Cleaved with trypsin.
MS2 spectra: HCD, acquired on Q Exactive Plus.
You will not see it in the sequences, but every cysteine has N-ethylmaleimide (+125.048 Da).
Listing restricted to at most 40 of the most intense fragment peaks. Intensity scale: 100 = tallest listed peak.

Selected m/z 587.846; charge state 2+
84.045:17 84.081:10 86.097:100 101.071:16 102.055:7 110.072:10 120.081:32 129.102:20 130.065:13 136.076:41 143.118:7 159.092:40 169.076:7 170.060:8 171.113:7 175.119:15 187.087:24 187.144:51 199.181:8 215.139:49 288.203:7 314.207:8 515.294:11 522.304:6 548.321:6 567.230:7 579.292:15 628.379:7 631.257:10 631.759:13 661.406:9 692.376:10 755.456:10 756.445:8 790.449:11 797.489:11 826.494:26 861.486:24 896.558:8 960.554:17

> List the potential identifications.
TLVAEILM[+15.9949]LR (high)

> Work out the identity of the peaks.
ion	m/z
imm E-H2O	84.045
imm L/I	86.097
imm E	102.055
int VA-CO	143.118
int VA	171.113
y1	175.119
a2	187.144
b2	215.139
y2	288.203
b3	314.207
y4	548.321
y5	661.406
y6	790.449
y7-CH4SO	797.489
y7	861.486
y8-CH4SO	896.558
y8	960.554
Probable co-eluting peptide: RPFVIAAALQLGM[+15.9949]SLR (3+), giving y5 579.292, y6 692.376, b7 755.456, b8 826.494